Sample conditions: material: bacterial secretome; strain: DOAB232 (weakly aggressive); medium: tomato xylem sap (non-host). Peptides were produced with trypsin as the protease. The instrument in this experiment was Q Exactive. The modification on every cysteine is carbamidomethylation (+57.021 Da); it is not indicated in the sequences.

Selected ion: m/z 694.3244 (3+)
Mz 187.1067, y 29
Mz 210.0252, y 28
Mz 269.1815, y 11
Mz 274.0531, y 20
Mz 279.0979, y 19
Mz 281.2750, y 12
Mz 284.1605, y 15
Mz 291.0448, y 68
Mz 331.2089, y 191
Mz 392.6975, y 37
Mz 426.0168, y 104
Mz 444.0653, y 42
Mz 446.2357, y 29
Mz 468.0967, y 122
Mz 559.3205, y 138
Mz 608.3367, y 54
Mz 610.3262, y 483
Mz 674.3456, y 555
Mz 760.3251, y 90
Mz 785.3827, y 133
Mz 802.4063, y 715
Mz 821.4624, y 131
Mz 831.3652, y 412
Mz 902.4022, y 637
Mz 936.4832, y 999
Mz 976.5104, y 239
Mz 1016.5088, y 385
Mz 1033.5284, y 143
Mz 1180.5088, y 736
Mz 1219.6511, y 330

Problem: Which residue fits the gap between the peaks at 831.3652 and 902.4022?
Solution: The spacing comes out at 71.0370. That corresponds to alanine (A), residue mass 71.0371.

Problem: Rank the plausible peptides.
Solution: GTTEHAYAAYDVQDIDGVR (99%)

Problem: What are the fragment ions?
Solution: 279.0979: YD internal, 331.2089: y3, 392.6975: y7-H2O 2+, 446.2357: y4, 559.3205: y5, 674.3456: y6, 760.3251: b7, 785.3827: y7-NH3, 802.4063: y7, 831.3652: b8, 902.4022: b9, 1016.5088: y9

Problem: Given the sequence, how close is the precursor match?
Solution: The theoretical value, m/z 694.3239, yields a relative error of +0.8 ppm.